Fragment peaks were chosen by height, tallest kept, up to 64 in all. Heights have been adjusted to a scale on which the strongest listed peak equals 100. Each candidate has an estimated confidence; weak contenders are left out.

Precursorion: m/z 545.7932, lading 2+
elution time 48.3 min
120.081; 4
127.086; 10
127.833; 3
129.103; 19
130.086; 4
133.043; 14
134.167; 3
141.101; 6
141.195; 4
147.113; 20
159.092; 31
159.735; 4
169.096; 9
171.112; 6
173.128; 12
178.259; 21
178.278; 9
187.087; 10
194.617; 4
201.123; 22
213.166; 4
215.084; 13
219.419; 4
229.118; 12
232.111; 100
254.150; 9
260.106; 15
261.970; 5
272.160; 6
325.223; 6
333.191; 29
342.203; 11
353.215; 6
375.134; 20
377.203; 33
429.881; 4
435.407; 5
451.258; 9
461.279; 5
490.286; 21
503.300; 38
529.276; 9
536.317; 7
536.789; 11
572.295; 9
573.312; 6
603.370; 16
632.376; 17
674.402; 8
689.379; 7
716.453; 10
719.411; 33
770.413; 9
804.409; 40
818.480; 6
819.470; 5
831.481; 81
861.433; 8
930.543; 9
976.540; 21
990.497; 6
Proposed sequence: C(+57.02)VDLIITEK (confident, 99%)
Modified residues: carbamidomethylation on C1; Theoretical neutral mass: 1089.5740 Da; Intensity explained: 47%; Cleavages seen: 7 of 8; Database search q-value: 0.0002; Observed mass: 1089.572 Da; Order not fixed by the main ion series: T7-E8
Assignments: y1 +K 147.113, y3 +TE 377.203, y4 +I 490.286, y5 +I 603.370, y6 +L 716.453, y7 +D 831.481, y8 +V 930.543, b2 +C(+57.02)V 260.106, b3 +D 375.134, y1-H2O 129.103, y1-NH3 130.086, a1 133.043, a2 232.111, precursor-H2O++ 536.789, int(DL-CO) 201.123, int(DL) 229.118, int(DLI) 342.203

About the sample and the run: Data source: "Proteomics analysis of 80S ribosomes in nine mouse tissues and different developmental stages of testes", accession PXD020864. Sample: Mus musculus. The sample: material: testis; time: adult; extract: 80S ribosome (monosome) proteins. Proteolytic enzyme: trypsin. For these measurements the instrument was Orbitrap Fusion Lumos and fragmentation was done by HCD.